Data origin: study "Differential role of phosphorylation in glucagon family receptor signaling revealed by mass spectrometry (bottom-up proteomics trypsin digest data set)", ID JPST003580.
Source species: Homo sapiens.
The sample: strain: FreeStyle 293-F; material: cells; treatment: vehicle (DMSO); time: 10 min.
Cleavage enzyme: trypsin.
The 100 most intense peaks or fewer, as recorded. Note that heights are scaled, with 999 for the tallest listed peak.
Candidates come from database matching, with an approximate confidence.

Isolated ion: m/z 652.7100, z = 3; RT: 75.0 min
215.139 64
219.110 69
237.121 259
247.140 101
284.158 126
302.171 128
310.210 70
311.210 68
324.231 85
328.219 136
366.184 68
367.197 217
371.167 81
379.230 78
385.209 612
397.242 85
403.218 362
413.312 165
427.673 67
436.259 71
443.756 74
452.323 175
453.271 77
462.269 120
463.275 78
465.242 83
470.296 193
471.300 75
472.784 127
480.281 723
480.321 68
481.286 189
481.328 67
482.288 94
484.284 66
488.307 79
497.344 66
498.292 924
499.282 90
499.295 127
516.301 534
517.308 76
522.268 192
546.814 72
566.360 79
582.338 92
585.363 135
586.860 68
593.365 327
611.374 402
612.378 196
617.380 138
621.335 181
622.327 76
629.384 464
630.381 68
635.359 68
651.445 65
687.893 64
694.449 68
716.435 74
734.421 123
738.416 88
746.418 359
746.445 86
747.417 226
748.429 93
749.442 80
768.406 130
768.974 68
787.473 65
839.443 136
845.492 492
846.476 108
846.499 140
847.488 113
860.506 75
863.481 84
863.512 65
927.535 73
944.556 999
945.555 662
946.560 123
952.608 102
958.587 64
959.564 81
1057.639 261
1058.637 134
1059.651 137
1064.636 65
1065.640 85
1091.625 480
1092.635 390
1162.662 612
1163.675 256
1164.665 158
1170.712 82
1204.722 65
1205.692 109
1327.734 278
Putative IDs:
1. STLTLIPLLGVHEVVFAF - highly likely, 85%
Modified residues: none
Theoretical neutral mass: 1955.1132 Da
Precursor error: -2.6 ppm
Explained intensity: 30%
Source protein: Glucagon receptor (GCGR, P47871)
Protein positions: 350-367
Protein's organism: Homo sapiens
Neutral mass: 1955.108 Da
Residues the ladder does not order: S1-L3, P7-L9, G10-E13, V14-F16, A17-F18
What each peak is: [(219.11, "y2-H2O"), (237.12, "y2"), (284.16, "b3-H2O"), (302.17, "b3"), (385.21, "b4-H2O"), (403.22, "b4"), (465.24, "y8-H2O++"), (480.32, "int(PLLGV)"), (488.31, "a5"), (498.29, "b5-H2O"), (499.30, "b5-H2O 13C"), (516.30, "b5"), (517.31, "b5 13C"), (582.34, "y5"), (611.37, "b6-H2O"), (612.38, "b6-H2O 13C"), (617.38, "int(PLLGVH)"), (629.38, "b6"), (687.89, "b13++"), (860.51, "b16++"), (952.61, "b9"), (1327.73, "y12")]